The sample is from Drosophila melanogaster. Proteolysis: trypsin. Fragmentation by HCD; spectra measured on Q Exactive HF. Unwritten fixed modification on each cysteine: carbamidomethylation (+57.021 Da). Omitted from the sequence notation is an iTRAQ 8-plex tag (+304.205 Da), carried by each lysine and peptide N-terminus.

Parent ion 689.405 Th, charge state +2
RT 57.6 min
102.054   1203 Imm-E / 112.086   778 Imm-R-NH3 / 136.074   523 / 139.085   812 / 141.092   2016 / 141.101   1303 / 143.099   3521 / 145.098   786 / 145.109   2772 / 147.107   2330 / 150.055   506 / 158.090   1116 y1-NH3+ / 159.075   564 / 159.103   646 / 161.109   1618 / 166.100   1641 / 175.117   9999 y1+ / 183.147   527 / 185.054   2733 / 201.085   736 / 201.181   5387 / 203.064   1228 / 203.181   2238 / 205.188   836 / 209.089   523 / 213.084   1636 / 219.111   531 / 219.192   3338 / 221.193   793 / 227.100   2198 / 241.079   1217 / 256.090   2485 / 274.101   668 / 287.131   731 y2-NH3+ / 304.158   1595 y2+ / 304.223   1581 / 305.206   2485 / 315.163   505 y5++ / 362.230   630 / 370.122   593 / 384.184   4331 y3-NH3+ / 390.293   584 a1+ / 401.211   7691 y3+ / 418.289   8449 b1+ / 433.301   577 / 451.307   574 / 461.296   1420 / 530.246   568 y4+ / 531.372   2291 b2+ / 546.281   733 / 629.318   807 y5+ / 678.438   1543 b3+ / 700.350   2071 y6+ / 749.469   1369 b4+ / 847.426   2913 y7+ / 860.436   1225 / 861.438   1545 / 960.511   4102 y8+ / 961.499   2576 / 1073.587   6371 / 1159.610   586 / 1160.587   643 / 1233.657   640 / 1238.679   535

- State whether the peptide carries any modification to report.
  None to report.

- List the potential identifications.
  1. LLFAVEPER - 0.99

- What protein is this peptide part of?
  Cytosol aminopeptidase (S-Lap1, Q9VSM6), residues 107 to 115; the same sequence is also encoded elsewhere (other genes: 1).

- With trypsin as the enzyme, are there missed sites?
  No.